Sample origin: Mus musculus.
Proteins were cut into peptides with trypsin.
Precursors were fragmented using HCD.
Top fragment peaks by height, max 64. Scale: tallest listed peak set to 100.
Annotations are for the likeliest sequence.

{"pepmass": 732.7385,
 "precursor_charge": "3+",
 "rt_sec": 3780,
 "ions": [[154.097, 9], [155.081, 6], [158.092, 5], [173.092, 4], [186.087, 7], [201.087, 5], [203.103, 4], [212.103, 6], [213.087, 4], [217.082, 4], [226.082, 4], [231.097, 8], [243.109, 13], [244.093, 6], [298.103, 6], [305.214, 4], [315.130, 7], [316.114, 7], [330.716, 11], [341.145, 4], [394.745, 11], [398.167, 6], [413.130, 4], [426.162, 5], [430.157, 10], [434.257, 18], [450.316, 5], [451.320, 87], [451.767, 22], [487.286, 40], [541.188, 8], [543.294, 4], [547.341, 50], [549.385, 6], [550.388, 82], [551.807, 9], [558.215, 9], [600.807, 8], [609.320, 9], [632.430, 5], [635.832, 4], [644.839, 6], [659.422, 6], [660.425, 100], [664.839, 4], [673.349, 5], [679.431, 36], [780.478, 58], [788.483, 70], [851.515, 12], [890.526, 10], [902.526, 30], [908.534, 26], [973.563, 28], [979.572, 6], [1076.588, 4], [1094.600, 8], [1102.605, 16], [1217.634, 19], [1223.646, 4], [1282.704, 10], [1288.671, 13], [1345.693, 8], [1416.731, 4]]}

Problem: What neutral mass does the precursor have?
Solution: 2195.194 Da, where the mass equals 3 times (m/z − 1.00728).

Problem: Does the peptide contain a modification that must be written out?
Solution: Modified: yes (a TMTpro tag on the N-terminus and a TMTpro tag on K15).

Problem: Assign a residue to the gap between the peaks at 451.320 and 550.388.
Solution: The residue matching the gap of 99.068 is valine (V), residue mass 99.068.

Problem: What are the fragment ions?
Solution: 451.320 -> y1, 550.388 -> y2, 679.431 -> y3, 780.478 -> y4, 851.515 -> y5, 908.534 -> y6, 979.572 -> y7, 1094.600 -> y8, 1223.646 -> y9, 434.257 -> b1, 547.341 -> b2, 660.425 -> b3, 788.483 -> b4, 902.526 -> b5, 973.563 -> b6, 1102.605 -> b7, 1217.634 -> b8, 1288.671 -> b9, 1345.693 -> b10, 1416.731 -> b11, 890.526 -> y6-H2O, 1076.588 -> y8-H2O, 632.430 -> a3, 155.081 -> internal-AT-H2O, 158.092 -> internal-NA-CO, 173.092 -> internal-AT, 186.087 -> internal-NA, 201.087 -> internal-AE, 203.103 -> internal-TE-CO, 213.087 -> internal-TE-H2O, 231.097 -> internal-TE, 243.109 -> internal-QN, 244.093 -> internal-DAG, 298.103 -> internal-AED-H2O, 315.130 -> internal-NAE, 316.114 -> internal-AED, 430.157 -> internal-NAED, 305.214 -> intact tag

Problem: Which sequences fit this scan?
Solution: {"[+304.2071]-ELIQNAEDAGATEVK[+304.2071]": "very strong, 99%"}

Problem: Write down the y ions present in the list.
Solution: y1, y2, y3, y4, y5, y6, y7, y8 and y9.